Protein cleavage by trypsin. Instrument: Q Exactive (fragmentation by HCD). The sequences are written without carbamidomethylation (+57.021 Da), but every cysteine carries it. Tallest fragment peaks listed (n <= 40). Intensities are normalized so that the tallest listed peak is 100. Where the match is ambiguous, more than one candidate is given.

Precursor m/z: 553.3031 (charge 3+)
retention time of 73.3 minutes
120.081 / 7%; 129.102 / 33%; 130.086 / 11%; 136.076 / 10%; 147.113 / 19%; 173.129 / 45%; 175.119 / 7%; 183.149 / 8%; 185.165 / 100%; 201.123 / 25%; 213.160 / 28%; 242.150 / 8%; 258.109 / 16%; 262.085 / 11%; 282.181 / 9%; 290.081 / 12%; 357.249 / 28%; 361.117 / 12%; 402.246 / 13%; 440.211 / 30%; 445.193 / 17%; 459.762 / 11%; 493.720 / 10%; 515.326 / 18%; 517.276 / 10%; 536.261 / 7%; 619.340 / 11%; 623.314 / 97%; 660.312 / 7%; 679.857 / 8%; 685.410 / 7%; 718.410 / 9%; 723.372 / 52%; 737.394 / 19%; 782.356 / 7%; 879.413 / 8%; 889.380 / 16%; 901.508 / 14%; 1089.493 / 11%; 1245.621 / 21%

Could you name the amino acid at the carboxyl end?
Lysine [K].

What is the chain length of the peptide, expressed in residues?
Peptide length = 14 residues.

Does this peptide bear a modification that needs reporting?
The answer is no.

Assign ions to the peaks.
y1-H2O (129.10); y1-NH3 (130.09); Y immonium (136.08); y1 (147.11); int(IS-CO) (173.13); a2 (185.17); int(IS) (201.12); b2 (213.16); b3-H2O (282.18); y3 (357.25); y7++ (459.76); y8++ (517.28); y10++ (623.31); y11++ (679.86); y12++ (723.37); y10 (1245.62)

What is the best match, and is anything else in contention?
  VISLPDDNRYQPLK (prob. 0.99)

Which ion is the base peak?
m/z 185.165 is a2: the first 2 residues (VI), charge 1+, minus CO.

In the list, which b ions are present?
b2.